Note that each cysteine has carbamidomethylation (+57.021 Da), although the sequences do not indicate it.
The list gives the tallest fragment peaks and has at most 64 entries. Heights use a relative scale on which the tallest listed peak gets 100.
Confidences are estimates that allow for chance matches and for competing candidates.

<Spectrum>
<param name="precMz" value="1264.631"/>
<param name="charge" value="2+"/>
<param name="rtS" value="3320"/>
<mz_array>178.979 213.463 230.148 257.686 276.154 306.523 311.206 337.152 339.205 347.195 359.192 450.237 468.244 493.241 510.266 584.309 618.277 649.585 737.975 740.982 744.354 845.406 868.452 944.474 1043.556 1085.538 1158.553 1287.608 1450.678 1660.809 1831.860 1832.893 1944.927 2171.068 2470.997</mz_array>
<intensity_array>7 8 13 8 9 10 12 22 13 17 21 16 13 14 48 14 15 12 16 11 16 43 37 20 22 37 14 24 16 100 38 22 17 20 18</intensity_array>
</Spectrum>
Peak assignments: y2+ +EK at 276.15 | y3+ +A at 347.20 | y4+ +Y at 510.27 | y6+ +SF at 744.35 | y7+ +T at 845.41 | y8+ +V at 944.47 | y9+ +V at 1043.56 | y10+ +D at 1158.55 | y11+ +E at 1287.61 | y12+ +Y at 1450.68 | y14+ +PL at 1660.81 | y16+ +GN at 1831.86 | y17+ +L at 1944.93 | y20++ +PGA at 1085.54 | b2+ +TK at 230.15 | b3+ +E at 359.19 | b6+ +PGA at 584.31 | b9+ +LGN at 868.45 | internal PGAL at 339.21 | internal PLYED at 618.28
Peptide call: TKEPGALGNPLYEDVVTSFYAEK
Confidence: very strong, 99%
PTMs: none; Molecular formula: C115H174N26O38; Intensity explained: 72%; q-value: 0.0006; From protein: Pyruvate:ferredoxin oxidoreductase (nifJ, E6MEU9); Position in protein: 335-357; Species: Pseudoramibacter alactolyticus

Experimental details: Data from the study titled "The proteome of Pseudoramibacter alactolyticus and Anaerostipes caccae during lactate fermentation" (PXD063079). Species listed for the study: Anaerostipes caccae and Pseudoramibacter alactolyticus. enzyme=trypsin. Instrument used: Q Exactive. Fragmentation used: HCD.